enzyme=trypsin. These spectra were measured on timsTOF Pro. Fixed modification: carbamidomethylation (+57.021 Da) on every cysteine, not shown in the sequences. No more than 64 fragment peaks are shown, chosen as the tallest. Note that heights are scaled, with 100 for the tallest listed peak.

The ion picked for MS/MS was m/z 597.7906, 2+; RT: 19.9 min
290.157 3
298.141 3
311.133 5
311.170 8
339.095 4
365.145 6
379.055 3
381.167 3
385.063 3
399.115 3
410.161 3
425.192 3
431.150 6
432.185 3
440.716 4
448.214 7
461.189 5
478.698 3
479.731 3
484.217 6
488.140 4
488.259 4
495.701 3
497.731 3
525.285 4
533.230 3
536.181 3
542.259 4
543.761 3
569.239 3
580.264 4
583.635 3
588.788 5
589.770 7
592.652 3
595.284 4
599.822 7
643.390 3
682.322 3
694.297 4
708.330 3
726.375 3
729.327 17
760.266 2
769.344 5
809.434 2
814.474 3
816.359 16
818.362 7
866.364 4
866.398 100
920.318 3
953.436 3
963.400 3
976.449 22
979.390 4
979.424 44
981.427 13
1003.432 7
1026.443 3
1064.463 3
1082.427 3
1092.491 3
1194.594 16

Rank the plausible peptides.
- LSQPSSFGTDR: 99%

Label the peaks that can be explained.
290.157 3 n/a
298.141 3 y5(2+)
311.133 5 n/a
311.170 8 b3-H2O
339.095 4 n/a
365.145 6 n/a
379.055 3 n/a
381.167 3 n/a
385.063 3 n/a
399.115 3 n/a
410.161 3 n/a
425.192 3 y8-NH3(2+)
431.150 6 n/a
432.185 3 n/a
440.716 4 n/a
448.214 7 y4
461.189 5 n/a
478.698 3 n/a
479.731 3 n/a
484.217 6 n/a
488.140 4 n/a
488.259 4 n/a
495.701 3 n/a
497.731 3 y9(2+)
525.285 4 n/a
533.230 3 n/a
536.181 3 n/a
542.259 4 n/a
543.761 3 n/a
569.239 3 n/a
580.264 4 n/a
583.635 3 n/a
588.788 5 precursor-H2O(2+)
589.770 7 n/a
592.652 3 n/a
595.284 4 y5
599.822 7 n/a
643.390 3 n/a
682.322 3 y6
694.297 4 n/a
708.330 3 n/a
726.375 3 n/a
729.327 17 n/a
760.266 2 n/a
769.344 5 y7
809.434 2 n/a
814.474 3 n/a
816.359 16 n/a
818.362 7 n/a
866.364 4 n/a
866.398 100 y8
920.318 3 n/a
953.436 3 n/a
963.400 3 n/a
976.449 22 y9-H2O
979.390 4 n/a
979.424 44 n/a
981.427 13 n/a
1003.432 7 b10-NH3
1026.443 3 n/a
1064.463 3 y10-NH3
1082.427 3 n/a
1092.491 3 n/a
1194.594 16 n/a

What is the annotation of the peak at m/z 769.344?
m/z 769.344 is assigned as y7, that is, the last 7 residues (SSFGTDR), charge 1+.

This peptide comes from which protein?
Uncharacterized protein (CCNA_01117, A0A0H3C6I3), residues 149 to 159.